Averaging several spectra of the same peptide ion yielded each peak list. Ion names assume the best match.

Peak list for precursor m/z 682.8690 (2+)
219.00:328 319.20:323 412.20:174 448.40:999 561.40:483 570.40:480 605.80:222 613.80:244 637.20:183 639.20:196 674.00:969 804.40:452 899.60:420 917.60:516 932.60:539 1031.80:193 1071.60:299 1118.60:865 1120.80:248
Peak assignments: y(4) = 448.40 | precursor-H2O^2+ = 674.00 | y(10) = 1118.60 | y(8) = 932.60 | b(8) = 917.60 | y(5) = 561.40 | b(7) = 804.40 | b(8)-H2O = 899.60 | a(2) = 219.00 | y(3) = 319.20 | y(9) = 1031.80
Best hit: FVSVEELLETAK
Estimated probability: 0.99
PTMs: none
Explained intensity: 75%

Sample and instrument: Species of origin: Danio rerio. Fragmentation by CID. Fragment tolerance: 0.5 m/z.